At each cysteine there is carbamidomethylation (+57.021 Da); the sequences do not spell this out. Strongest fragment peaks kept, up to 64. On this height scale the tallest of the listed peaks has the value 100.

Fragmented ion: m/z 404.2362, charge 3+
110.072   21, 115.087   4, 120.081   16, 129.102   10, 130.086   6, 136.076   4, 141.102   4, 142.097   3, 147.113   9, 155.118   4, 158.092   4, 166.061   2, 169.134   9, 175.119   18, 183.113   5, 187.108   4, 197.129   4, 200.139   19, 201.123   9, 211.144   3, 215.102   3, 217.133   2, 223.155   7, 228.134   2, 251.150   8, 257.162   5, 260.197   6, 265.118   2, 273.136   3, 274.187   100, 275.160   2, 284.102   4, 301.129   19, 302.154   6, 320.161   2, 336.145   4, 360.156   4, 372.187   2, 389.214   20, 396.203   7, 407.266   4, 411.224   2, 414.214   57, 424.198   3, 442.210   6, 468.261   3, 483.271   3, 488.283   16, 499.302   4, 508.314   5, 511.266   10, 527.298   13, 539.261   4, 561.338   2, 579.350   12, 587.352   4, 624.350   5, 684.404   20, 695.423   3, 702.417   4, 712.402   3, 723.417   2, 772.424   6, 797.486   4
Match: IYHIPVVDVR [confident, 99%]
Modified residues: none
Formula: C57H91N15O14
Matched intensity: 67%
Backbone bonds with an ion: 7 of 9
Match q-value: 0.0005
Neutral mass: 1209.687 Da
Peak labels:
274.19  y2
414.21  b3
110.07  imm(H)
389.21  y3
684.40  y6
301.13  YH internal
175.12  y1
488.28  y4
527.30  b4
511.27  YHIP internal
169.13  PV-CO internal
251.15  HI internal
223.16  HI-CO internal
396.20  b3-H2O
624.35  b5
257.16  y2-NH3
587.35  y5
158.09  y1-NH3
197.13  PV internal
499.30  a4
136.08  imm(Y)
187.11  VD-CO internal
797.49  y7
273.14  YH-CO internal
211.14  IP internal
695.42  a6
215.10  VD internal
411.22  PVVD internal
723.42  b6
372.19  y3-NH3

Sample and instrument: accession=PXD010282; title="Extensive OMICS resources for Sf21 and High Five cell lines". Species listed for the study: Spodoptera frugiperda and Trichoplusia ni. The sample: strain: Sf21; material: cells; extract: tryptic peptides, high pH reversed-phase prefractionated; method: MaxQuant Andromeda peak list, HCD FTMS. Proteins were cut into peptides with trypsin. Charge deconvolution was applied to those fragments whose charge was readable.